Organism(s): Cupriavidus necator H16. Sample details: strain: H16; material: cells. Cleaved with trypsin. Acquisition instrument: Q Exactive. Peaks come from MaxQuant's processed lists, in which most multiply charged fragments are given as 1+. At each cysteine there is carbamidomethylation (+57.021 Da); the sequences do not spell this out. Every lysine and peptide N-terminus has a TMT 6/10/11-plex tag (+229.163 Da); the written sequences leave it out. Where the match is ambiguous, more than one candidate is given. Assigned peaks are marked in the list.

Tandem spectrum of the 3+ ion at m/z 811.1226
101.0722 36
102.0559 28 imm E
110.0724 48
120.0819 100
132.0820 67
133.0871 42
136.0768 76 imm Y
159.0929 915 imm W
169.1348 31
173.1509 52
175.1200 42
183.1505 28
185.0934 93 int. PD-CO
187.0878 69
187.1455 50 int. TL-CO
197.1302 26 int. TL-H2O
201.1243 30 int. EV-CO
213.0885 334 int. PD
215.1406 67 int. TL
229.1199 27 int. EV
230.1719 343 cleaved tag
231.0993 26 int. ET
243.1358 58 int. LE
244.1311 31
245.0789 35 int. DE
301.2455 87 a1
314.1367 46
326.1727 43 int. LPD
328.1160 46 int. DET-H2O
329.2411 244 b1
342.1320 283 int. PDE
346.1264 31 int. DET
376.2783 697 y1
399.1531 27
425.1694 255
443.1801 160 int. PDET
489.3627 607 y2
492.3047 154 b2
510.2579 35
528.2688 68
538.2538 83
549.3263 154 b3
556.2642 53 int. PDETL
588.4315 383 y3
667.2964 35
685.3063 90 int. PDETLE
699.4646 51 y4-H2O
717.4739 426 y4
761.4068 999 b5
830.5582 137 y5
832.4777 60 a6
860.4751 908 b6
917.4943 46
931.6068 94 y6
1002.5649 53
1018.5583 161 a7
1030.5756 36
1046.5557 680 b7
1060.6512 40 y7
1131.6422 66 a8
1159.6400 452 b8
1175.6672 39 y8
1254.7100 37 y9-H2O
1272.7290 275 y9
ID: VYGPDVWLPDETLEVLK
Confidence: firm, 99%
Formula: C109[13C]8H181N21[15N]2O32
Calculated monoisotopic mass: 2430.3452 Da
Error: +0.3 ppm
Bond coverage: 15 of 16
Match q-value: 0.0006
Protein: Isocitrate dehydrogenase [NADP] (icd1, Q0K790)
Location: 77-93